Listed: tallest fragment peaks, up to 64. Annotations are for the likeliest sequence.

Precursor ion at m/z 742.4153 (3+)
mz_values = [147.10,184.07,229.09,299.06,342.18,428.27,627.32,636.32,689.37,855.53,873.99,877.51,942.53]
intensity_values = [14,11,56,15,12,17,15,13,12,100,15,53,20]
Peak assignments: 855.53: y8+, 428.27: y8++, 942.53: y17++, 229.09: b2+ +NN, 342.18: b3+ +I, 636.32: b11++, 627.32: b11-H2O++
Peptide candidates:
#1 NNIHILDLSQTVPLLNSALK + a sodium ion in place of a proton (+21.982 Da) (site open) | possible, 40%
Precursor neutral mass: 2224.224 Da

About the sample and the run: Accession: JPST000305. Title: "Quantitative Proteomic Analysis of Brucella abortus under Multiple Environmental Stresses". Sample: Brucella abortus. Conditions of this sample: strain: 104-M; material: cells. Digested with trypsin. MS/MS acquired on Q Exactive.